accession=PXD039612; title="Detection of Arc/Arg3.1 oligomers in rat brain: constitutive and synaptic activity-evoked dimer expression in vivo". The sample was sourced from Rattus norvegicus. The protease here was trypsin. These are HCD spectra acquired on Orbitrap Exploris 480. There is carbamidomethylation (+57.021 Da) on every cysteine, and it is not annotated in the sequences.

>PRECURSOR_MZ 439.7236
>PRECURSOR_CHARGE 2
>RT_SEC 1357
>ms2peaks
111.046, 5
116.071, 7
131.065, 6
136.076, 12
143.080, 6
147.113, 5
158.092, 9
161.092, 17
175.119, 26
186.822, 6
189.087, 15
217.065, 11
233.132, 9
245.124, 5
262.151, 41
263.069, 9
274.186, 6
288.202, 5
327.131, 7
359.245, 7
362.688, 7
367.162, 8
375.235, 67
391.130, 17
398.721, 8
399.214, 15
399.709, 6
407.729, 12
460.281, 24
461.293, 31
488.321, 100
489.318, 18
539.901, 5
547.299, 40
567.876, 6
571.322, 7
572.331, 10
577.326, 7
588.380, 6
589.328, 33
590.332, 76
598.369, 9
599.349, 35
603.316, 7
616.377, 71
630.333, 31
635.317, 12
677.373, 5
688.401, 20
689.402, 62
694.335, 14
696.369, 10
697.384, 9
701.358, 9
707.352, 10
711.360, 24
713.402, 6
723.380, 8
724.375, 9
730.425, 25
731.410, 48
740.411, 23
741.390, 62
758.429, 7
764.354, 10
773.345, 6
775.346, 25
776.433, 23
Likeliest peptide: M[Oxidation]DQIISR, probability 99%
Modified residues: oxidation on M1
Molecular formula: C35H63N11O13S
Error: -0.1 ppm
Matched intensity: 35%
Bonds covered: 6 of 6
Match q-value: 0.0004
Taxon: Rattus norvegicus
Measured neutral mass: 877.433 Da
Order not shown by the fragments: none
Fragment matches: 488.321 = y4; 616.377 = y5; 375.235 = y3; 731.410 = y6; 262.151 = y2; 599.349 = y5-NH3; 175.119 = y1; 391.130 = b3; 263.069 = b2; 158.092 = y1-NH3; 598.369 = y5-H2O; 327.131 = b3-CH4SO; 713.402 = y6-H2O; 245.124 = y2-NH3